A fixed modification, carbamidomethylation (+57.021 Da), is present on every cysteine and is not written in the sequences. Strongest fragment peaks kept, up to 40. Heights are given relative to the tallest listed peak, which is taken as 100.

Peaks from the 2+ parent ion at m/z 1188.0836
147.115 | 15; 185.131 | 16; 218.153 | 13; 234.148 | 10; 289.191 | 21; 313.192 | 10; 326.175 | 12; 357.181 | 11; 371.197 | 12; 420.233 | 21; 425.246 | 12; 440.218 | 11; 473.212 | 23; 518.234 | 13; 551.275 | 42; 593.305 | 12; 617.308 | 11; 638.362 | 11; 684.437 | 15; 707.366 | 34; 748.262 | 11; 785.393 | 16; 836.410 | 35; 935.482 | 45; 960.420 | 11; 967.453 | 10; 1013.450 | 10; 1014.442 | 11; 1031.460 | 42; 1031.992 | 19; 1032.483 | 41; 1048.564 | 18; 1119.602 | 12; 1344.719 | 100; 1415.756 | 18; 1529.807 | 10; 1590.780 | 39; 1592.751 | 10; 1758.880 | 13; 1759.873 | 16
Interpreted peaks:
147.115 y1
185.131 b2
218.153 y2
289.191 y3
313.192 int. QAI
357.181 int. AVDA
420.233 y4
551.275 y5
617.308 b6
638.362 int. PQAIVE
707.366 y7
836.410 y8
935.482 y9
960.420 b10
1013.450 b11-H2O
1031.460 b11
1048.564 y10
1119.602 y11
1344.719 y13
1415.756 y14
1529.807 y15
1758.880 y18
1759.873 y18+i
Best candidate: IAVDAM(ox)GGDNAPQAIVEGVMMAAK
P(correct): 90%
Alternatives: nothing close
Modified residues: oxidation on M6
Matched intensity: 66%
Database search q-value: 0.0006
Source protein: Phosphate acyltransferase (plsX, A0AAW9K0L1)
Protein positions: 3-26
Taxon: Carnobacterium maltaromaticum

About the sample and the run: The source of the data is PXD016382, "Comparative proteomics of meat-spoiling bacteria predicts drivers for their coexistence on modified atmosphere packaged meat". Experimental condition: material: bacterial cells; medium: meat simulation medium; time: exponential growth phase. Digestion protease: trypsin. Note that the data were acquired on Q Exactive HF-X with HCD fragmentation.